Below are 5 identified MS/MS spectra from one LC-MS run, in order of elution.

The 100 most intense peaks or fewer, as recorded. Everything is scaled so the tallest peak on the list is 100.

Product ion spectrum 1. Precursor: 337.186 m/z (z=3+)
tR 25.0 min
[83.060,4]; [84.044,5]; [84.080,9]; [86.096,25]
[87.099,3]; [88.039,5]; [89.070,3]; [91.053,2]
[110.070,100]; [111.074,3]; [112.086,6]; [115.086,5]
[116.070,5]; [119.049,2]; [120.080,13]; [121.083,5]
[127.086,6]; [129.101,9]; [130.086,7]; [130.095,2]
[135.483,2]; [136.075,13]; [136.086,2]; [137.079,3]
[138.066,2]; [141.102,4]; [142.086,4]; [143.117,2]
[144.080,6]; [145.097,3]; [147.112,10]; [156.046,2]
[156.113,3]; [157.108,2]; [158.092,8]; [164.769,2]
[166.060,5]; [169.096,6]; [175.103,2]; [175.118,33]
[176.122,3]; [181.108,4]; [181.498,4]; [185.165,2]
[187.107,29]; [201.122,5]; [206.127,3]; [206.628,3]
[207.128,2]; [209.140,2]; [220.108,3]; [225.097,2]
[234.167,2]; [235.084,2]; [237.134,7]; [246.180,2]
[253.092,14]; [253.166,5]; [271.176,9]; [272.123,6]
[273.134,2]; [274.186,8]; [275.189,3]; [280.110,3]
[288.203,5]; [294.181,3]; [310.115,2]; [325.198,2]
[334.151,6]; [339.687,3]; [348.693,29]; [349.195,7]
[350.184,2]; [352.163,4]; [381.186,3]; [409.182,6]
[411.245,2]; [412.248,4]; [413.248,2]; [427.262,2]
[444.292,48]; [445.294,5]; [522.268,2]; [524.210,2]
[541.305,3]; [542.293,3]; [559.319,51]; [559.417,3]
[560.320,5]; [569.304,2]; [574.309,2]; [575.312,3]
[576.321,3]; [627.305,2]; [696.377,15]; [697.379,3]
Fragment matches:
110.07: imm H
559.32: y5
444.29: y4
175.12: y1
187.11: a2
348.69: y6^2+
86.10: imm L/I
696.38: y6
253.09: int. HD
271.18: y2-NH3
158.09: y1-NH3
237.13: int. VH
349.20: y6^2+ 13C
409.18: int. VHDG
112.09: imm R-NH3
272.12: int. DGV
288.20: y2
560.32: y5 13C
88.04: imm D
445.29: y4 13C
352.16: int. DVH
541.31: y5-H2O
176.12: y1 13C
339.69: y6-H2O^2+
542.29: y5-NH3
111.07: imm H 13C
697.38: y6 13C
87.10: imm L/I 13C
157.11: y1-H2O
310.12: int. HDG
225.10: int. HD-CO
209.14: int. VH-CO
427.26: y4-NH3
Putative peptide: VDVHDGVLR
ID confidence: 99%
Alternatives: none
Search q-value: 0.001

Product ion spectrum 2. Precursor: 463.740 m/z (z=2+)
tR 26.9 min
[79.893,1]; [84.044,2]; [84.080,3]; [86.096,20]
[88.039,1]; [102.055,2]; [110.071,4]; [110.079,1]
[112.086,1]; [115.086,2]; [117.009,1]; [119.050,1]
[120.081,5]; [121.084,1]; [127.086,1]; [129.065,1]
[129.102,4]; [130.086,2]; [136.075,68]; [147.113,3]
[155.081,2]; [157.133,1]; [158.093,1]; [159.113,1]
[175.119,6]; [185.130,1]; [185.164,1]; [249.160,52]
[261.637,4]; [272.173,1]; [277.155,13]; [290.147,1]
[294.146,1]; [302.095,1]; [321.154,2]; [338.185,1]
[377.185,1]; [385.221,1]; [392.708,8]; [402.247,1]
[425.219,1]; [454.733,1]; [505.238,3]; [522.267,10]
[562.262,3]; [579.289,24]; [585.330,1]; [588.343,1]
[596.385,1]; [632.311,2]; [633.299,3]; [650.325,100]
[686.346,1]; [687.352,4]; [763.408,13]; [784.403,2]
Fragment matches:
650.33: y6
136.08: imm Y
249.16: a2
579.29: y5
86.10: imm L/I
763.41: y7
277.16: b2
522.27: y4
175.12: y1
261.64: y4^2+
505.24: y4-NH3
633.30: y6-NH3
562.26: y5-NH3
155.08: int. GP
321.15: y2-NH3
632.31: y6-H2O
185.13: int. LA
127.09: int. GP-CO
157.13: int. LA-CO
290.15: y5^2+
158.09: y1-NH3
129.07: int. AG
112.09: imm R-NH3
454.73: prec-H2O^2+
425.22: y3
338.19: y2
Putative peptide: YLAGPSYR
ID confidence: 99%
Alternatives: none
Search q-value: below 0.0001

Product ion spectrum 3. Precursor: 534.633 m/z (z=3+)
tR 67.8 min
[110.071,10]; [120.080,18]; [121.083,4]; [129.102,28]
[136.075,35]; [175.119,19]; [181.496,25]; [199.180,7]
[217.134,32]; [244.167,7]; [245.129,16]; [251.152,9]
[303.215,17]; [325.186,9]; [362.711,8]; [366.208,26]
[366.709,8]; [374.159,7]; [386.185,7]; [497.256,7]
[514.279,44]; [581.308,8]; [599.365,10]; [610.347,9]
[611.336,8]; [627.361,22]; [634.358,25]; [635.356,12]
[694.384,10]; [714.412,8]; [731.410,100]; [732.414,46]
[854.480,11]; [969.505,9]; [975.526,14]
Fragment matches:
731.41: y6
732.41: y6 13C
514.28: b4
136.08: imm Y
217.13: int. PF-CO
129.10: y1-H2O
366.21: y6^2+
634.36: y5
627.36: b5
120.08: imm F
245.13: int. PF
975.53: y8
635.36: y5 13C
110.07: imm H
599.37: a5
251.15: int. HI
325.19: int. PLN
366.71: y6^2+ 13C
362.71: b6^2+
497.26: b4-NH3
386.19: int. FTH
121.08: imm F 13C
Putative peptide: KFTHIPFPPLNYK
ID confidence: 90%
Alternatives: none
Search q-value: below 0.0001

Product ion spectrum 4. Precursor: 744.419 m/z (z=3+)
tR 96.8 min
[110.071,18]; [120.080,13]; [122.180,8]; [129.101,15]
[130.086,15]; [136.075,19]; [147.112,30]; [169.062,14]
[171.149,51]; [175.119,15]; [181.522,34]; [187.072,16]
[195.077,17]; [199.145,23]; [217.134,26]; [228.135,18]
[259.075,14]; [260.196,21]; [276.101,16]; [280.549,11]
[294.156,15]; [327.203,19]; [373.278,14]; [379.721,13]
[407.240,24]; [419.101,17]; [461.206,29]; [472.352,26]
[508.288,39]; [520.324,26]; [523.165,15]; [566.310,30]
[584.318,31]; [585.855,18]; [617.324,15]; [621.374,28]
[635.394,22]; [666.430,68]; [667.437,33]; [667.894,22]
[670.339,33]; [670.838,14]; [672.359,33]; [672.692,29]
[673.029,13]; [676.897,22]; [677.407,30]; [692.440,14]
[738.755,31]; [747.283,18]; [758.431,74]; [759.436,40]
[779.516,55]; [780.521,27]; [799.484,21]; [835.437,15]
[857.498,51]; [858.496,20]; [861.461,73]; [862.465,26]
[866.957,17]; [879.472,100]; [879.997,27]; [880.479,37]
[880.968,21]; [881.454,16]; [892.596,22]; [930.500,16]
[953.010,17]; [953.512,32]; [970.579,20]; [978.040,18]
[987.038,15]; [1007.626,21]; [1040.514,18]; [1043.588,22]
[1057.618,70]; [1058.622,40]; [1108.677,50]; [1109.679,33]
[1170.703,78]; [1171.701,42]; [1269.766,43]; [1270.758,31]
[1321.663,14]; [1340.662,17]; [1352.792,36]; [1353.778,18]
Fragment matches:
879.47: b8
861.46: b8-H2O
666.43: y6
779.52: y7
1108.68: y10
880.48: b8 13C
1352.79: y12
667.44: y6 13C
670.34: b12^2+
1109.68: y10 13C
738.76: prec-NH3^3+
584.32: b5
566.31: b5-H2O
147.11: y1
461.21: int. PFTD
780.52: y7 13C
472.35: y4
862.47: b8-H2O 13C
407.24: int. LGHV
892.60: y8
676.90: y12^2+
667.89: y12-H2O^2+
260.20: y2
1007.63: y9
110.07: imm H
978.04: b18-NH3^2+
187.07: b2
130.09: y1-NH3
129.10: y1-H2O
294.16: int. GHV
373.28: y3
169.06: b2-H2O
1321.66: b12-H2O
670.84: b12^2+ 13C
120.08: imm F
Putative peptide: EGLQRPPTPFTDLLGHVLLK
ID confidence: 90%
Alternatives: none
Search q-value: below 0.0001
Probable second peptide in the scan: VVQM(ox)C(cam)SQIVLSLVHIYAVR, charge 3, m/z 744.41; its peaks: y1 175.12, b2 199.15, b3 327.20, y4 508.29, y5 621.37, y6 758.43, y7 857.50, y8 970.58, y9 1057.62, y10 1170.70, y11 1269.77

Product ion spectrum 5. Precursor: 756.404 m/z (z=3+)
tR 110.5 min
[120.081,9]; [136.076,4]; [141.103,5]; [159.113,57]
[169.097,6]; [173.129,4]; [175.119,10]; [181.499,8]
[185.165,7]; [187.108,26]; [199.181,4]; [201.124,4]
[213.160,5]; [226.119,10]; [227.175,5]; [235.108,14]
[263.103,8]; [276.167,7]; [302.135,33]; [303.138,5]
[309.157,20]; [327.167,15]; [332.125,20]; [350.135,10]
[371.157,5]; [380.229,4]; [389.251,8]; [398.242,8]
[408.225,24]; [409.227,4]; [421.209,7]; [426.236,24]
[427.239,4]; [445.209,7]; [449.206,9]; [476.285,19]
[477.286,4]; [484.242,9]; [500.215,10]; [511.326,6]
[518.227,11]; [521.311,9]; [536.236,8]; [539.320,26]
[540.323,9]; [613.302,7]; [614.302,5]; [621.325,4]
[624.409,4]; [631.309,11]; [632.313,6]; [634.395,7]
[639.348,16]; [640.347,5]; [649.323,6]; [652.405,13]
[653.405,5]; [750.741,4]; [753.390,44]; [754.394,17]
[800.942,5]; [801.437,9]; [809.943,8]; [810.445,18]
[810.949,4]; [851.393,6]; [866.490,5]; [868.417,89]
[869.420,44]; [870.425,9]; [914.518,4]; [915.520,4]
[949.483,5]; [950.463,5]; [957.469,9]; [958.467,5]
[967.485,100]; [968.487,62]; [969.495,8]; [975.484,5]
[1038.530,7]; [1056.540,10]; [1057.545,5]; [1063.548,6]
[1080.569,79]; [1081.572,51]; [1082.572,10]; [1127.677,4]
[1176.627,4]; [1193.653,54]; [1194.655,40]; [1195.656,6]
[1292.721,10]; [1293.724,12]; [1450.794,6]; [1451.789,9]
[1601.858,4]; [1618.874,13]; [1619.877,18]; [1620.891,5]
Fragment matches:
967.49: y8
868.42: y7
1080.57: y9
968.49: y8 13C
159.11: a2
1193.65: y10
1081.57: y9 13C
869.42: y7 13C
753.39: y6
1194.66: y10 13C
302.14: b3
539.32: int. PAGTVI
187.11: b2
426.24: int. PAGTV
332.13: int. DFS-H2O
476.29: y4
1619.88: y15 13C
754.39: y6 13C
639.35: y5
327.17: int. PAGT
235.11: int. FS
1618.87: y15
1293.72: y11 13C
518.23: b5-H2O
631.31: b6-H2O
1082.57: y9 13C2
1292.72: y11
350.14: int. DFS
175.12: y1
1056.54: b11-H2O
226.12: int. PAG
870.43: y7 13C2
484.24: y8^2+
801.44: y15-NH3^2+
1451.79: y13 13C
540.32: int. PAGTVI 13C
957.47: b10-H2O
120.08: imm F
449.21: b4
263.10: int. DF
809.94: y15^2+
969.50: y8 13C2
389.25: y3
536.24: b5
185.17: int. VI-CO
276.17: y2
421.21: a4
1450.79: y13
1195.66: y10 13C2
169.10: b2-H2O
649.32: b6
1063.55: y9-NH3
851.39: y7-NH3
632.31: b6-H2O 13C
800.94: y15-H2O^2+
1057.55: b11-H2O 13C
958.47: b10-H2O 13C
866.49: y16^2+
213.16: int. VI
227.18: int. IL
949.48: y8-H2O
1620.89: y15 13C2
640.35: y5 13C
303.14: b3 13C
950.46: y8-NH3
975.48: b10
173.13: int. SI-CO
199.18: int. IL-CO
1176.63: y10-NH3
427.24: int. PAGTV 13C
1601.86: y15-NH3
477.29: y4 13C
201.12: int. SI
136.08: imm Y
621.33: a6
Putative peptide: SVDFSIPAGTVILVDNYSLTR
ID confidence: 99%
Alternatives: none
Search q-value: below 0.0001

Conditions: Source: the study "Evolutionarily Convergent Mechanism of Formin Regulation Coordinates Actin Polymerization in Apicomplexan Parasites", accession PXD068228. Organism(s): Toxoplasma gondii ME49. Recorded for this sample: strain: ME49; extract: in-gel tryptic digest. The peptides result from digestion with trypsin. What were the spectra measured on? Orbitrap Eclipse.